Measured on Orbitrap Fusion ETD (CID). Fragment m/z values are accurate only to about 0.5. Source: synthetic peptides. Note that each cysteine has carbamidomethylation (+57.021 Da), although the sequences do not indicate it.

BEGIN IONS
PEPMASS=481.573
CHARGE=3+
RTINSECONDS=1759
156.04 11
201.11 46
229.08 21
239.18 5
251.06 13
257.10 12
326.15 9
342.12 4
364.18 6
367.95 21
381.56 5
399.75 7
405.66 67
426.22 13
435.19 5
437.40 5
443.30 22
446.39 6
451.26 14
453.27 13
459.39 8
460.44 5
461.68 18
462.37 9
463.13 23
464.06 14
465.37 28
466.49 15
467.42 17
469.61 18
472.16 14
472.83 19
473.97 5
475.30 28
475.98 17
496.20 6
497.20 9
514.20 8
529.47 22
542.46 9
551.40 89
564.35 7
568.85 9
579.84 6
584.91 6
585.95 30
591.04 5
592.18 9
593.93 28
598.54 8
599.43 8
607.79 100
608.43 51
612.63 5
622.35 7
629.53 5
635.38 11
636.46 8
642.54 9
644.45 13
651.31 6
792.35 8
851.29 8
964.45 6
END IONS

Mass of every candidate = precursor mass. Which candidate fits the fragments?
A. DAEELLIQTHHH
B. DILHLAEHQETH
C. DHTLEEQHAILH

Answer: B
Matching b and y ions: 4 for A, 18 for B and 5 for C.

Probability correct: 0.99
Annotation:
y1	156.04
y2	257.10
y4	514.20
y5	651.31
y5^2	326.15
y7	851.29
y7^2	426.22
y8	964.45
y9^2	551.40
y10^2	607.79
y10^3	405.66
b2	229.08
b3	342.12
b5	592.18
b7	792.35
b8^2	465.37
b9^2	529.47
b10^2	593.93
b11^2	644.45
y2-H2O	239.18
y4-H2O	496.20
y4-NH3	497.20
b10-H2O^2	584.91
a2	201.11
a4	451.26
a5	564.35